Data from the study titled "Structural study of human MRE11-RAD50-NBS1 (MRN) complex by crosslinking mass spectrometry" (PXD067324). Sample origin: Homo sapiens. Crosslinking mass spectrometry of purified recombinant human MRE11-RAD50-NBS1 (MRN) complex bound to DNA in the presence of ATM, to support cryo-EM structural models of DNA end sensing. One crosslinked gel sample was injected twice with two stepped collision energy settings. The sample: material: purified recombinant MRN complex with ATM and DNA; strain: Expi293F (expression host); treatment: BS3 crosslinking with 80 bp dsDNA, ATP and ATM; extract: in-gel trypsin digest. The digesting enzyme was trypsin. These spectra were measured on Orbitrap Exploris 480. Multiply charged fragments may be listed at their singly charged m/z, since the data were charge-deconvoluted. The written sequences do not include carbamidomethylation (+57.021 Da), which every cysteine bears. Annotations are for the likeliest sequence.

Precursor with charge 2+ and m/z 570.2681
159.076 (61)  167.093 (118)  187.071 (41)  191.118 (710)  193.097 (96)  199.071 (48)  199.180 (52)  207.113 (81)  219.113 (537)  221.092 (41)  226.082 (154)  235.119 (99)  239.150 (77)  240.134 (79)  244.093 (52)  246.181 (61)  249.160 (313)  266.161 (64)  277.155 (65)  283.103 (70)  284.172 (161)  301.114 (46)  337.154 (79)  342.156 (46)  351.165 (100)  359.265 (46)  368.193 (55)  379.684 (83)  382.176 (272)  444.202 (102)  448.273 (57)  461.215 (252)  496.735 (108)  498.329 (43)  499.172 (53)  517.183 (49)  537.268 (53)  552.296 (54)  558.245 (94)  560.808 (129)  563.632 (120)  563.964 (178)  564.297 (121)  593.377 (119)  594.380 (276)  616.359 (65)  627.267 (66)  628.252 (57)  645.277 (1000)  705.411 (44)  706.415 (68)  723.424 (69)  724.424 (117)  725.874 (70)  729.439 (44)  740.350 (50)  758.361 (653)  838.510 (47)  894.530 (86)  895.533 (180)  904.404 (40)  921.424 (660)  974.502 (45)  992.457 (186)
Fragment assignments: 284.17 [y(2) +HK], 444.20 [y(3) +C], 558.25 [y(4) +N], 645.28 [y(5) +S], 758.36 [y(6) +I], 379.68 [y(6) 2+], 921.42 [y(7) +Y], 461.22 [y(7) 2+], 992.46 [y(8) +A], 496.74 [y(8) 2+], 219.11 [b(2) +FA], 382.18 [b(3) +Y], 266.16 [y(2)-H2O], 627.27 [y(5)-H2O], 628.25 [y(5)-NH3], 740.35 [y(6)-H2O], 904.40 [y(7)-NH3], 191.12 [a(2)], 249.16 [int. YI-CO], 277.16 [int. YI], 499.17 [int. SNCH]
Ranked matches:
1. FAYISNCHK	99%
Formula: C51H74N14O14S; Monoisotopic mass: 1138.5230 Da; Precursor error: -1.2 ppm; Share of listed intensity explained: 61%; Protein's organism: Homo sapiens; Cleavage: one end was not made by the enzyme; Residues the ladder does not order: H8-K9